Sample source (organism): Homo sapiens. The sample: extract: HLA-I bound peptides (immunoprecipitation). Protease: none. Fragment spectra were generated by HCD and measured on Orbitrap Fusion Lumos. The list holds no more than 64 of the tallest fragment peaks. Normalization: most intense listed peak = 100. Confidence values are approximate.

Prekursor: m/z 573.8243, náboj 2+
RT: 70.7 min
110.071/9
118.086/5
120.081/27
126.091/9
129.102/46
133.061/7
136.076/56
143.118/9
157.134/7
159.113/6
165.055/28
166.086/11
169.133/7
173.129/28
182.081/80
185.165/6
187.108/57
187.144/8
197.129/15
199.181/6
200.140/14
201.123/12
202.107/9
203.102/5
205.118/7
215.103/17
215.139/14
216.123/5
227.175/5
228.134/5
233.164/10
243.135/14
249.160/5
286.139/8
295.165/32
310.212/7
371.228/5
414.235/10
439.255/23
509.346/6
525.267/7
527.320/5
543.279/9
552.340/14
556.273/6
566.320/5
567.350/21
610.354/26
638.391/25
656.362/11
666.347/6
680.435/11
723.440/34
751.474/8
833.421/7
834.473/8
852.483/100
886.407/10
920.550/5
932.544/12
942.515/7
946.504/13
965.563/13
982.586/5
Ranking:
1) DVAKPVIELY (prob. 99%)
Modifications: none
Precursor mass error: +0.7 ppm
Backbone bonds with an ion: 7 of 9
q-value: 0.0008
Protein's organism: Homo sapiens
Order not fixed by the main ion series: D1-V2, P5-V6
Annotated peaks: y1 at 182.081 | y2 at 295.165 | y8 at 932.544 | b2 at 215.103 | b3 at 286.139 | b4 at 414.235 | b6 at 610.354 | b7 at 723.440 | b8 at 852.483 | b9 at 965.563 | b8-H2O at 834.473 | a2 at 187.108 | internal PV-CO at 169.133 | internal PV at 197.129 | internal AK at 200.140 | internal IE-CO at 215.139 | internal IE at 243.135 | internal PVI at 310.212 | internal PVIE at 439.255 | internal PVIEL at 552.340 | Y immonium at 136.076